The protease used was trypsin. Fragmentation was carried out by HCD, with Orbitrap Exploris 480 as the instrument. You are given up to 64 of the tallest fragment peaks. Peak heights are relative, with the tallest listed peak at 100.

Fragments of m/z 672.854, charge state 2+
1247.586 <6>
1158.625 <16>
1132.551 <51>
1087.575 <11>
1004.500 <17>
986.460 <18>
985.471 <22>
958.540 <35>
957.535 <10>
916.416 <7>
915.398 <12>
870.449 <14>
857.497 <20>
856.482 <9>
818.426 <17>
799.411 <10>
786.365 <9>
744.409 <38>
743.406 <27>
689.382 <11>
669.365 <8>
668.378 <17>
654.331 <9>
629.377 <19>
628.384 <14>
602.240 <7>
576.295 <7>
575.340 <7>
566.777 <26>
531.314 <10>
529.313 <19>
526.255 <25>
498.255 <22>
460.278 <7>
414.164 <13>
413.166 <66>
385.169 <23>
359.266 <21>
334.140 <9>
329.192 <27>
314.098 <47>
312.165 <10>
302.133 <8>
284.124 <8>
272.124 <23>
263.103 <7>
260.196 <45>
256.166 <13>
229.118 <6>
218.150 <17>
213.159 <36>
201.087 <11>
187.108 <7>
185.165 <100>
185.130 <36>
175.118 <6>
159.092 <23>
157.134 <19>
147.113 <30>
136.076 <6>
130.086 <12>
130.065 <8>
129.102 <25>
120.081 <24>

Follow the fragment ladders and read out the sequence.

The precursor is at m/z 672.854, its charge is 2+, and its neutral mass is 1343.693 Da.

y series read C-terminus first; origin at water plus a proton (19.018):
y1 147.113: +128.095 = K
y2 218.150: +71.037 = A
y4 460.278: +242.128 = a mass that would fit E + L/I, or K + N
y5 531.314: +71.036 = A
y6 668.378: +137.064 = H
y7 799.411: +131.033 = M
y8 870.449: +71.038 = A
y9 985.471: +115.022 = D
y10 1132.551: +147.080 = F
Between the last y ion and the whole peptide (MH+): 212.15 = a mass that would fit L/I + V

Reading, N- to C-terminus: [212.15 Da]FDAMHA[242.128 Da]AK (unresolved stretches are given as masses).

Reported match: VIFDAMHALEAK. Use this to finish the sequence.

- VI: calculated 212.152, observed 212.15
- LE: calculated 242.127, observed 242.128
Calculated mass 1343.691 Da; observed 1343.693 Da.

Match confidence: 99%
Peak annotations: 185.165 (a2) | 1132.551 (y10) | 213.159 (b2) | 147.113 (y1) | 566.777 (y10++) | 129.102 (y1-H2O) | 120.081 (imm F) | 985.471 (y9) | 218.150 (y2) | 668.378 (y6) | 870.449 (y8) | 130.086 (y1-NH3) | 531.314 (y5) | 799.411 (y7) | 334.140 (FDA internal) | 460.278 (y4)
Another precursor seems to contribute: LAAETIDVSLPGR [z=2] - 175.118 (y1) | 185.130 (b2) | 256.166 (b3) | 329.192 (y3) | 529.313 (y5) | 743.406 (y7) | 957.535 (y9)